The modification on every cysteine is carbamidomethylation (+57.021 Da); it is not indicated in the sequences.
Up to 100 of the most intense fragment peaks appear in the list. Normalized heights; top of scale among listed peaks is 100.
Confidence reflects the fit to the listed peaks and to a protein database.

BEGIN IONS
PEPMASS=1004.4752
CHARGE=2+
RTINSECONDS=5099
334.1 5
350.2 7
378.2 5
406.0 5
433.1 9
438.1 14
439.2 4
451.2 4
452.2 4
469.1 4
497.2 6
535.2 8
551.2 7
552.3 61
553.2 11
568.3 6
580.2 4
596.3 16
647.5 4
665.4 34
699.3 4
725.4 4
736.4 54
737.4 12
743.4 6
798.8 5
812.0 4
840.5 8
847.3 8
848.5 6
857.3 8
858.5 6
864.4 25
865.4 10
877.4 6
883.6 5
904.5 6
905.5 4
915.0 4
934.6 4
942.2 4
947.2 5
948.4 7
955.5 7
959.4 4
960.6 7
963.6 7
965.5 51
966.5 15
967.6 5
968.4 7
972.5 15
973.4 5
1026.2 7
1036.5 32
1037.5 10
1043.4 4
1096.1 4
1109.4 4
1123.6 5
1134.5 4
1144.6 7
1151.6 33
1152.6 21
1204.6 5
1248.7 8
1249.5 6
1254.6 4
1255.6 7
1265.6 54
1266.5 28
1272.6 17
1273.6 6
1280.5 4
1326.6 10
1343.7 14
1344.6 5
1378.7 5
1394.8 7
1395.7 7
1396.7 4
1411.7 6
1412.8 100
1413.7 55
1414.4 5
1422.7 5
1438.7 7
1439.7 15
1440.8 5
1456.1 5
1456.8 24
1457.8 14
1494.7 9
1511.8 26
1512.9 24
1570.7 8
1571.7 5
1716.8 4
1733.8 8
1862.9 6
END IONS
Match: YDAFVFNDATQAINYQK - confident
Modifications: none
Chemical formula: C92H130N22O29
Calculated monoisotopic mass: 2006.9374 Da
Mass error: -0.8 ppm
Share of listed intensity explained: 82%
Protein's organism: Mesomycoplasma hyopneumoniae
Order taken from the database: Y1-A3, Q16-K17
Marked peaks:
ion	m/z
b_3	350.2
y_3	438.1
y_3 isotope	439.2
b_4	497.2
y_4	552.3
y_4 isotope	553.2
a_5	568.3
b_5	596.3
y_5	665.4
b_6-18	725.4
y_6	736.4
y_6 isotope	737.4
b_6	743.4
b_7-17	840.5
y_7-17	847.3
y_7-17 isotope	848.5
b_7	857.3
b_7 isotope	858.5
y_7	864.4
y_7 isotope	865.4
b_8-17	955.5
y_8	965.5
y_8 isotope	966.5
b_8	972.5
b_8 isotope	973.4
y_9	1036.5
y_9 isotope	1037.5
b_9	1043.4
y_10-17	1134.5
b_10	1144.6
y_10	1151.6
y_10 isotope	1152.6
y_11-17	1248.7
y_11-17 isotope	1249.5
b_11-18	1254.6
b_11-17	1255.6
y_11	1265.6
y_11 isotope	1266.5
b_11	1272.6
b_11 isotope	1273.6
b_12-17	1326.6
b_12	1343.7
b_12 isotope	1344.6
y_12-18	1394.8
y_12	1412.8
y_12 isotope	1413.7
b_13-18	1438.7
b_13-17	1439.7
b_13-17 isotope	1440.8
b_13	1456.8
b_13 isotope	1457.8
y_13-17	1494.7
y_13	1511.8
y_13 isotope	1512.9
b_14	1570.7
b_14 isotope	1571.7
b_15-17	1716.8
b_15	1733.8

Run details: Species in the dataset: Mesomycoplasma hyopneumoniae 232 and Mycoplasma feriruminatoris. Proteins were digested with trypsin. For these measurements the instrument was LTQ Orbitrap Velos and fragmentation was done by CID. Fragment tolerance: 0.5 m/z.